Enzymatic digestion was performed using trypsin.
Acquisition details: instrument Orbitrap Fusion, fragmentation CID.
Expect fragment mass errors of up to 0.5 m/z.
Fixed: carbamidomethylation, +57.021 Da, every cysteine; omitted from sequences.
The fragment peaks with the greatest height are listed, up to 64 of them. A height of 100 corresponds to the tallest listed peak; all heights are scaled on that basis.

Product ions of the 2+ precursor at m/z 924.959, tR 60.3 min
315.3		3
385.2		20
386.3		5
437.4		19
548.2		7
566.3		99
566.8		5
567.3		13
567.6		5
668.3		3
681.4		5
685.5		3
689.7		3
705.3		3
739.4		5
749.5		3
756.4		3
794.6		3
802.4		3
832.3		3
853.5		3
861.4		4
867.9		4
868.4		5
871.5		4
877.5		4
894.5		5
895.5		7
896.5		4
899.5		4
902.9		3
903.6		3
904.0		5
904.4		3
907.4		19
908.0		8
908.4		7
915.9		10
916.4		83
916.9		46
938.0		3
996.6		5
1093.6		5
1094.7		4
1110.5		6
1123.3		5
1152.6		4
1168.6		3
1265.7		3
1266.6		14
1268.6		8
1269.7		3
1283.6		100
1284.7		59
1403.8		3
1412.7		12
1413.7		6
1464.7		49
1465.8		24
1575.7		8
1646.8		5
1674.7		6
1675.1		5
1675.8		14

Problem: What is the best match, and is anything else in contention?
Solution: NNRPVSANTTLDEYVR - high, 99%

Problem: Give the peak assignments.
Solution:
* 1283.6 = b12
* 566.3 = y4
* 916.4 = prec-H2O++
* 1284.7 = b12 iso1
* 1464.7 = y13
* 916.9 = prec-NH3++
* 1465.8 = y13 iso1
* 385.2 = b3
* 437.4 = y3
* 1266.6 = b12-NH3
* 1412.7 = b13
* 1575.7 = b14
* 1268.6 = y11
* 895.5 = y7
* 548.2 = y4-H2O
* 1413.7 = b13 iso1
* 1110.5 = y9
* 1674.7 = b15
* 681.4 = y5
* 386.3 = b3 iso1
* 739.4 = b7
* 1646.8 = a15
* 996.6 = y8
* 867.9 = y15++
* 877.5 = y7-H2O
* 896.5 = y7 iso1
* 1168.6 = b11
* 668.3 = b6
* 1269.7 = y11 iso1
* 853.5 = b8
* 1265.7 = b12-H2O

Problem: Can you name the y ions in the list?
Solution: y3, y4, y5, y7, y8, y9, y11, y13 and y15.